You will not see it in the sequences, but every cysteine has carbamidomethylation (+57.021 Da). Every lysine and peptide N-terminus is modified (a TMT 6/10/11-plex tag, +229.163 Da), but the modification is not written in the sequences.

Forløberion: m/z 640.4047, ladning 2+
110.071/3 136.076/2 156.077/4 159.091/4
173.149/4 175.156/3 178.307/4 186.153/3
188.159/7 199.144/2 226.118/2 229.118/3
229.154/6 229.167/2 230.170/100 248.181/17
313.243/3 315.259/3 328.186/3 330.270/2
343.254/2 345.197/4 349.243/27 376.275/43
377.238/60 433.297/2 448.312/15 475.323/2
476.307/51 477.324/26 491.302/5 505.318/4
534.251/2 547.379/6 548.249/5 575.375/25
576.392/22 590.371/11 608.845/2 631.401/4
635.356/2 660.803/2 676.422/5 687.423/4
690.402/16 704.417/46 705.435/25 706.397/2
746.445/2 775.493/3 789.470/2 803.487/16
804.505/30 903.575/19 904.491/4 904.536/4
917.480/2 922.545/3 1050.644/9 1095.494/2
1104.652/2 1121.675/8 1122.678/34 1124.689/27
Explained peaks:
y1 376.28
y2 477.32
y3 576.39
y4 705.44
y5 804.51
y6 903.58
b1 377.24
b2 476.31
b3 575.38
b4 704.42
b5 803.49
b6 904.54
y4-H2O 687.42
a1 349.24
a2 448.31
a3 547.38
a4 676.42
a5 775.49
parent-H2O^2+ 631.40
VV internal 199.14
VE internal 229.12
VVE internal 328.19
intact tag 230.17
Assignment: FVVEVTK
Assignment confidence: very high
Not ruled out: none in contention
Modified residues: only the fixed ones | Monoisotopic mass: 1278.7953 Da | Precursor error: -0.4 ppm | Bonds covered: 6 of 6 | Protein: Complement component 1 Q subcomponent-binding protein, mitochondrial (C1qbp, O35658) | Residues: 165-171 | Observed mass: 1278.795 Da | Stretches of unproven order: none

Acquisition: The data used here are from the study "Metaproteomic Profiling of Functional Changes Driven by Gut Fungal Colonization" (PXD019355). The sample comes from Mus musculus. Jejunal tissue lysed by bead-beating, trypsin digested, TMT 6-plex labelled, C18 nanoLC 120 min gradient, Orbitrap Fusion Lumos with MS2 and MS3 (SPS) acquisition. Experimental condition: material: jejunal tissue. Digested with trypsin. The spectra come from Orbitrap Fusion Lumos, and fragmentation was by HCD.